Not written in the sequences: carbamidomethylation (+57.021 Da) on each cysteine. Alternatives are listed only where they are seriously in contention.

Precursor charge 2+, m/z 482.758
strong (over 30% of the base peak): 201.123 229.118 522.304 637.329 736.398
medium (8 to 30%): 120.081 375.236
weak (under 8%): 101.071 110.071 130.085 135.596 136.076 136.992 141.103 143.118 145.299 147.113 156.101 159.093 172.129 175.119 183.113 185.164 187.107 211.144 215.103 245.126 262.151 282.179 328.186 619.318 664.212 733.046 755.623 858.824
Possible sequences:
1) DLVDFLSR (confidence 0.99)
Chemical formula: C43H69N11O14 | Calculated mass: 963.5025 Da | Bond coverage: 6 of 7 | Protein match: Uncharacterized protein (pRL80010, Q1M9J6) | Residues: 76-83 | Taxon: Rhizobium johnstonii | Observed mass: 963.501 Da | Order taken from the database: D1-L2
What each peak is:
- a2, 201.123
- y5, 637.329
- y6, 736.398
- b2, 229.118
- y4, 522.304
- immonium F, 120.081
- y3, 375.236
- y1, 175.119
- y2, 262.151
- int(VD), 215.103
- int(VD-CO), 187.107
- b3, 328.186
- y2-NH3, 245.126
- y5-H2O, 619.318

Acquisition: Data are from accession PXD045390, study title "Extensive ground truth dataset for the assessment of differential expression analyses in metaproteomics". The digesting enzyme was trypsin. Fragmentation by HCD; spectra measured on Orbitrap Exploris 480.